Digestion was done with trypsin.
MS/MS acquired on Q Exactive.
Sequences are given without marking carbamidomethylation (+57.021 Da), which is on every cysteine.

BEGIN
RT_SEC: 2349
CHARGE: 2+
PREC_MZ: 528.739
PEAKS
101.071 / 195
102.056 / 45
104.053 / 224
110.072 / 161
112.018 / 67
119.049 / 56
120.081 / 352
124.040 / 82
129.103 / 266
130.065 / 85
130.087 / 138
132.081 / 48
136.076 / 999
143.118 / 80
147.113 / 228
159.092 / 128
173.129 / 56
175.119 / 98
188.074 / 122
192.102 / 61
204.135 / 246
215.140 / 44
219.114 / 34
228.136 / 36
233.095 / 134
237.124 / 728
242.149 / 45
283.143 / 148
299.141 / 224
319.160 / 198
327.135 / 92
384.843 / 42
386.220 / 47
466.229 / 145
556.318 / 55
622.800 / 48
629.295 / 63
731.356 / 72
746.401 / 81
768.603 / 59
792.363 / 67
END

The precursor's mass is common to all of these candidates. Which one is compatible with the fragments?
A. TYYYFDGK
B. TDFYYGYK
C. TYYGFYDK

A
Matched b and y fragment ions: 6 for A, 1 for B and 3 for C.

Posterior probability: 99%
Fragment ions:
147.113  y1
204.135  y2
319.160  y3
466.229  y4
629.295  y5
792.363  y6
129.103  y1-H2O
130.087  y1-NH3
237.124  a2
299.141  internal-YY-CO
327.135  internal-YY
120.081  imm F
136.076  imm Y